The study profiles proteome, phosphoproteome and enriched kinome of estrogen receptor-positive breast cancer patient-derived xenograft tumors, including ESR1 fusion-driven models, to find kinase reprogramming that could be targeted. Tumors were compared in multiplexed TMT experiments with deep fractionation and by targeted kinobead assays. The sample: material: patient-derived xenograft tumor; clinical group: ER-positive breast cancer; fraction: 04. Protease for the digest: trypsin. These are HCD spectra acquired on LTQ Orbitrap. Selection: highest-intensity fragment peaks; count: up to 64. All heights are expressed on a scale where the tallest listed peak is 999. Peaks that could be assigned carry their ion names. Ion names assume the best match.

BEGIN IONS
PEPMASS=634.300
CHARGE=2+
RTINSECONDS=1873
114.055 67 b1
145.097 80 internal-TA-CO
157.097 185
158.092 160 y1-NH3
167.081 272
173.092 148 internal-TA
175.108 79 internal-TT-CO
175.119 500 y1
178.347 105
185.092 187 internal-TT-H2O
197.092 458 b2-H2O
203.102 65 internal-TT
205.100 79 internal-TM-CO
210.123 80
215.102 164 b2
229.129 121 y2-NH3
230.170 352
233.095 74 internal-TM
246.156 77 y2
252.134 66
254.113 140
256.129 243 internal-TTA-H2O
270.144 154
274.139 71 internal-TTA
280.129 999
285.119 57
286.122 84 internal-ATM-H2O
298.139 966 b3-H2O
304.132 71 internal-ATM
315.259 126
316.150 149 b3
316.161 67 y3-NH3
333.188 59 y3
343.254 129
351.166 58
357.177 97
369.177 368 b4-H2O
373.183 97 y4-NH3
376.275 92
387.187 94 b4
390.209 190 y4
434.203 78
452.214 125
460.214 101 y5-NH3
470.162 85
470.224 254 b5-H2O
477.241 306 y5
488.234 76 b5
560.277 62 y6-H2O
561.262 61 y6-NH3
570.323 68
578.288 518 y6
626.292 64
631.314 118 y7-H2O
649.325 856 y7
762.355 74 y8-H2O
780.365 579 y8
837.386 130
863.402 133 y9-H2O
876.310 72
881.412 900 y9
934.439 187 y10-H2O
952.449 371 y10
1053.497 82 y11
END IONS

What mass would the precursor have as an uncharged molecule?
First m/z − 1.00728, then × 2: 1266.585 Da.

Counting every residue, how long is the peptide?
Number of residues: 13.

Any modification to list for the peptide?
Yes, the peptide is modified: acetylation on the N-terminus.

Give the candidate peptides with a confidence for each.
(+42.01)-ATTATMATSGSAR
Chance of being right: 99%
Runners-up: none close